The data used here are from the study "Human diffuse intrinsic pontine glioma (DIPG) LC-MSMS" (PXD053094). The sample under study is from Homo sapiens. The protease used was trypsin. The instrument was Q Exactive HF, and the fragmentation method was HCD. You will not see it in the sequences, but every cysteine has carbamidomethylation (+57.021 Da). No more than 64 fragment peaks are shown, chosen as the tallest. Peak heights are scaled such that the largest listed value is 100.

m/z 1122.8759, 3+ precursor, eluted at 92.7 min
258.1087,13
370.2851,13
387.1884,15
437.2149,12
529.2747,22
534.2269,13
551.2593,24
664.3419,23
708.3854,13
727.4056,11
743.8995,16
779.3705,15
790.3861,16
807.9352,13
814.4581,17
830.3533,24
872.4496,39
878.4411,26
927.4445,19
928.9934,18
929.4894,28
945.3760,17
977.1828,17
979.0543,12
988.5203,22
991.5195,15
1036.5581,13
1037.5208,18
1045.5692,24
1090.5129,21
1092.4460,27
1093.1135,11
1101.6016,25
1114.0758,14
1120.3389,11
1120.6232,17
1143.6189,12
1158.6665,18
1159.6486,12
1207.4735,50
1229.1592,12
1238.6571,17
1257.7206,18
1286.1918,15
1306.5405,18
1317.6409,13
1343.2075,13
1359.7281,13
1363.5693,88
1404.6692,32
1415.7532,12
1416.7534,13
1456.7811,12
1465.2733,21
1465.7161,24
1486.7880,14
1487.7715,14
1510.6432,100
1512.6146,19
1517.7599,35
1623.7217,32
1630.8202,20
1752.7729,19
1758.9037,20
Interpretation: KKLPGYTDAALQEAQEIFGVDFDYDEFEK
P(correct): 99%
Mods: none | Chemical formula: C154H224N34O51 | Calculated mass: 3365.5980 Da | Precursor mass error: +2.3 ppm | Intensity explained: 46% | Source protein: Transcription elongation factor SPT6 (SUPT6H, Q7KZ85) | Protein's organism: Homo sapiens
Labelled peaks:
mz,ion
1510.6432,y12+
1363.5693,y11+
1207.4735,y9+
872.4496,b16++
1623.7217,y13+
929.4894,b17++ iso1
1092.4460,y8+
830.3533,y6+
1045.5692,b10+
1752.7729,y14+
1306.5405,y10+
1158.6665,b11+
928.9934,b17++
945.3760,y7+
743.8995,b14++
1486.7880,b14+
807.9352,b15++
370.2851,b3+
258.1087,internal QE
1416.7534,b13+ iso1
708.3854,b13++
1415.7532,b13+